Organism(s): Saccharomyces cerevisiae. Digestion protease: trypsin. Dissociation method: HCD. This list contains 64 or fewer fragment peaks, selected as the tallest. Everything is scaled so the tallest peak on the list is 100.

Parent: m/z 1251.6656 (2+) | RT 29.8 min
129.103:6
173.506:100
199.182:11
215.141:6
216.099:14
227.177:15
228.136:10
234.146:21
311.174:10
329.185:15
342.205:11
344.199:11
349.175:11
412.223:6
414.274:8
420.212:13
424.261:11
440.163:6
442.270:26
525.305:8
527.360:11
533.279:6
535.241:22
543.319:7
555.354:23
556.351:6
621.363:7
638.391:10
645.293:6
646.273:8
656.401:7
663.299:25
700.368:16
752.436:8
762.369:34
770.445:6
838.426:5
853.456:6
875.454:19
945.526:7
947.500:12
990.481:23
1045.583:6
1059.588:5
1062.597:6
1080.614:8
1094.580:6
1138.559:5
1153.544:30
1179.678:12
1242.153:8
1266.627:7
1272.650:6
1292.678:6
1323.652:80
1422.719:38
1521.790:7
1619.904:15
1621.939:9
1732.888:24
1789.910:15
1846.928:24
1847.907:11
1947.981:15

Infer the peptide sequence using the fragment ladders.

Given a precursor m/z of 1251.6656 and a charge of 2+, the neutral mass equals 2501.317 Da.

y series (read from the C-terminus; start 19.018, water plus a proton):
y2 234.146: +215.128 = a gap consistent with K + S
y3 349.175: +115.029 = D
y4 420.212: +71.037 = A
y5 535.241: +115.029 = D
y6 663.299: +128.058 = Q
y7 762.369: +99.070 = V
y8 875.454: +113.085 = L/I
y9 990.481: +115.027 = D
y10 1153.544: +163.063 = Y
y11 1266.627: +113.083 = L/I
y12 1323.652: +57.025 = G
y13 1422.719: +99.067 = V
y14 1521.790: +99.071 = V
y16 1732.888: +211.098 = a gap consistent with N + P
y17 1789.910: +57.022 = G
y18 1846.928: +57.018 = G
y19 1947.981: +101.053 = T
Intact peptide (MH+) less the final y ion: 554.34 = a gap, not read here

For the b series, read from the N-terminus and start from a proton (1.007):
b2 227.177: +226.170 = maybe L/I + L/I
b4 442.270: +215.093 = a gap consistent with N + T, or Q + S
b5 555.354: +113.084 = L/I
b6 656.401: +101.047 = T
b? 770.445: +114.044 = maybe N, or G + G
b? 1080.614: +310.169 = a gap, not read here
b? 1179.678: +99.064 = V

Together the steps give [gap 226.170][gap 215.093]LTGG[gap 211.098]VVGLYDLVQDAD[gap 215.128], with each open stretch written as its mass. L stands for leucine or isoleucine, which have the same mass.

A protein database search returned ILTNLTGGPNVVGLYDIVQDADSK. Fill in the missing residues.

IL weighs 226.168, for the gap of 226.170.
TN weighs 215.091, for the gap of 215.093.
PN weighs 211.096, for the gap of 211.098.
SK weighs 215.127, for the gap of 215.128.
The whole peptide comes to 2501.301 Da, against 2501.317 measured.

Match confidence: 99%
Marked peaks: 234.146 -> y2, 349.175 -> y3, 420.212 -> y4, 535.241 -> y5, 663.299 -> y6, 762.369 -> y7, 875.454 -> y8, 990.481 -> y9, 1153.544 -> y10, 1266.627 -> y11, 1323.652 -> y12, 1422.719 -> y13, 1521.790 -> y14, 1732.888 -> y16, 1789.910 -> y17, 1846.928 -> y18, 1947.981 -> y19, 227.177 -> b2, 442.270 -> b4, 555.354 -> b5, 656.401 -> b6, 770.445 -> b8, 1080.614 -> b11, 1179.678 -> b12, 129.103 -> y1-18, 645.293 -> y6-18, 646.273 -> y6-17, 424.261 -> b4-18, 638.391 -> b6-18, 752.436 -> b8-18, 1062.597 -> b11-18, 199.182 -> a2, 414.274 -> a4, 527.360 -> a5, 215.141 -> internal LT, 216.099 -> internal TN, 228.136 -> internal NL, 311.174 -> internal PNV, 329.185 -> internal LTN